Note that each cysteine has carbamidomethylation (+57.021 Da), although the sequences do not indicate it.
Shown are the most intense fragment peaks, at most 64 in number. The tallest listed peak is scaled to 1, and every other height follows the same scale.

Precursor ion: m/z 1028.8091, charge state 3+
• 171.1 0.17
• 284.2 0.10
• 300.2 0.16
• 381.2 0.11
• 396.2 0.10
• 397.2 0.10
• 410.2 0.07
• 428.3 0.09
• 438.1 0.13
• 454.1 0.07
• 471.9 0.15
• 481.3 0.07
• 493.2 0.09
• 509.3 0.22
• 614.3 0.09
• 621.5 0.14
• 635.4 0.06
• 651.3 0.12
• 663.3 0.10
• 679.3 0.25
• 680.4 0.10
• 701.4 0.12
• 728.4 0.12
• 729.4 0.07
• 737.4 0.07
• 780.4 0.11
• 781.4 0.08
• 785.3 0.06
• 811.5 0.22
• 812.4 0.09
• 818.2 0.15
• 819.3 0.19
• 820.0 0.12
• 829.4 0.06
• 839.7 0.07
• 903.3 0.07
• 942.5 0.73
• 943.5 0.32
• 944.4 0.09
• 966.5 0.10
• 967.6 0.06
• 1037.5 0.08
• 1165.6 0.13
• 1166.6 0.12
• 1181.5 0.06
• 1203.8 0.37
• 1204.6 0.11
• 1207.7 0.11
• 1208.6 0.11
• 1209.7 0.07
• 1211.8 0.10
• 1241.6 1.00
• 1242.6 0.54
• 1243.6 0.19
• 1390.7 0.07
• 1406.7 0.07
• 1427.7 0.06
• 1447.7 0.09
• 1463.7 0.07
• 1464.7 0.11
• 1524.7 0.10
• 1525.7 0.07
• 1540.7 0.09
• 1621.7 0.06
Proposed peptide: GLP(+15.99)GPP(+15.99)GAPGP(+15.99)QGFQGPPGEP(+15.99)GEP(+15.99)GASGPMGPR
Confidence in the match: speculative
Runners-up: GLP(+15.99)GP(+15.99)PGAP(+15.99)GPQGFQGPPGEP(+15.99)GEP(+15.99)GASGPMGPR (speculative)
Assigned peaks for the first candidate:
b2 171.1
b3 284.2
a5 410.2
b5 438.1
y10^2 471.9
y6 614.3
y13^2 621.5
a8 651.3
b8 679.3
b8 M+1 680.4
y7 701.4
y17^2 811.5
y9 829.4
y10 942.5
y10 M+1 943.5
y25^2 1203.8
y13 1241.6
y13 M+1 1242.6
b15 1406.7
y15 1427.7
b16 1463.7
y16 1524.7
y16 M+1 1525.7
y17 1621.7

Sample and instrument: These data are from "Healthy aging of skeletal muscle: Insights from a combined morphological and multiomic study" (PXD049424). The sample comes from Homo sapiens. Protease for the digest: trypsin. Peptides were fragmented with HCD and the spectra were recorded on Orbitrap Fusion Lumos. Fragment m/z values are accurate only to about 0.5.